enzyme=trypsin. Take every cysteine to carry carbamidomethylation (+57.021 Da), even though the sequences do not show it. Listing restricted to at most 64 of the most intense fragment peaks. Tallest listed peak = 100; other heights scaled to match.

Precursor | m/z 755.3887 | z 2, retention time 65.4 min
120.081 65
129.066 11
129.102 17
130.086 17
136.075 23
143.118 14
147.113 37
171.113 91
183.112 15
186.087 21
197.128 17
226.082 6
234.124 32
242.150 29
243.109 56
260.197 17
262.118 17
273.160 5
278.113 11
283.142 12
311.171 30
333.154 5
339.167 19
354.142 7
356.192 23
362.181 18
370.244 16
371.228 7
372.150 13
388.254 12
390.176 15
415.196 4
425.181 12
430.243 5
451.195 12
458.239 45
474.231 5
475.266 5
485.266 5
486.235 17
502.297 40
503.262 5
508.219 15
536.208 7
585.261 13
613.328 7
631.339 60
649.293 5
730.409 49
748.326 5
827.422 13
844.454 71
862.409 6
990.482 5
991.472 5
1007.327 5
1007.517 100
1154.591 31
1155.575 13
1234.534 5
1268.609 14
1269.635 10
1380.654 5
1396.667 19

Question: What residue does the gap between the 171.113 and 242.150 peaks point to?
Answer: The observed gap, 71.037, agrees with the residue mass of alanine (A), 71.037.

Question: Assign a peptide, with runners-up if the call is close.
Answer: IGANFYNVENQIK
Match confidence: confident, 99%

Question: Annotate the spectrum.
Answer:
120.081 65 imm(F)
129.066 11 int. GA
129.102 17 y1-H2O+
130.086 17 y1-NH3+
136.075 23 imm(Y)
143.118 14 a2+
147.113 37 y1+
171.113 91 b2+
183.112 15 none
186.087 21 int. AN
197.128 17 none
226.082 6 none
234.124 32 int. NF-CO
242.150 29 b3+
243.109 56 int. NQ
260.197 17 y2+
262.118 17 int. NF
273.160 5 none
278.113 11 int. YN
283.142 12 none
311.171 30 none
333.154 5 int. ANF
339.167 19 b4-NH3+
354.142 7 int. ENQ-H2O
356.192 23 b4+
362.181 18 none
370.244 16 y3-H2O+
371.228 7 y3-NH3+
372.150 13 int. ENQ
388.254 12 y3+
390.176 15 int. GANF
415.196 4 none
425.181 12 int. NFY
430.243 5 none
451.195 12 none
458.239 45 none
474.231 5 none
475.266 5 a5+
485.266 5 y4-NH3+
486.235 17 b5-NH3+
502.297 40 y4+
503.262 5 b5+
508.219 15 none
536.208 7 none
585.261 13 none
613.328 7 y5-H2O+
631.339 60 y5+
649.293 5 b6-NH3+
730.409 49 y6+
748.326 5 none
827.422 13 y7-NH3+
844.454 71 y7+
862.409 6 b8-NH3+
990.482 5 none
991.472 5 none
1007.327 5 none
1007.517 100 y8+
1154.591 31 y9+
1155.575 13 none
1234.534 5 none
1268.609 14 none
1269.635 10 none
1380.654 5 none
1396.667 19 none

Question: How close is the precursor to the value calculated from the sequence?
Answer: The calculated m/z comes out at 755.3884, for an error of +0.3 ppm.

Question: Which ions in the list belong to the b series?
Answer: b2, b3, b4 and b5.

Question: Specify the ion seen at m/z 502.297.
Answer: The ion at m/z 502.297 is y4+, corresponding to the last 4 residues (NQIK), charge 1+.